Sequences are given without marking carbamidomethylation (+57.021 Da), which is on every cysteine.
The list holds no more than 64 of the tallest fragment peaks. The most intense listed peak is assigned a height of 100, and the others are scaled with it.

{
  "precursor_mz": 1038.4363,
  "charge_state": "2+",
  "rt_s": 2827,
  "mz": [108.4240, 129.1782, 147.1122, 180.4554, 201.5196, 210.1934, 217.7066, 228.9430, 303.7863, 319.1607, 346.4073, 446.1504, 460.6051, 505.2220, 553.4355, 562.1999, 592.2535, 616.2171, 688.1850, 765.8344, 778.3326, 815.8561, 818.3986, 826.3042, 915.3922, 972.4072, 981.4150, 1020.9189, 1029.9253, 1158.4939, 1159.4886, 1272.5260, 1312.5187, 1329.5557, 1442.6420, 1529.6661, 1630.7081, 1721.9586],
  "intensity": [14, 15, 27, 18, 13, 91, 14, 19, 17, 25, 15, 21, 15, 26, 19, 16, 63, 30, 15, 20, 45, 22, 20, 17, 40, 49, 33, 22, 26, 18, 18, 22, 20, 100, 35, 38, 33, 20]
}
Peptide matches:
1. DGGSETSLGNWGHWSGEGDK 0.99
Chemical formula: C87H122N26O34
Error: -1.7 ppm
Cleavages seen: 13 of 19
Protein: Glucosidase 2 subunit beta (LOC116287952, A0A6P8HD93)
Location: 405-424
Order taken from the database: D1-E5, G16-E17, G18-D19
Interpreted peaks: 147.1122: y1; 319.1607: y3; 505.2220: y5; 592.2535: y6; 778.3326: y7; 915.3922: y8; 972.4072: y9; 1158.4939: y10; 1272.5260: y11; 1329.5557: y12; 1442.6420: y13; 1529.6661: y14; 1630.7081: y15; 815.8561: y15^2; 446.1504: b5; 1312.5187: y12-NH3; 616.2171: b7-H2O; 1029.9253: precursor-NH3^2; 1159.4886: y10 13C

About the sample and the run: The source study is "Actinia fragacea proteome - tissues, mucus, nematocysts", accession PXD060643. The specimen is from Actinia fragacea. Sample details: extract: SDT buffer protein extract, trypsin digest. Cleavage enzyme: trypsin. The fragmentation method was HCD, and the measurements were made on Q Exactive HF.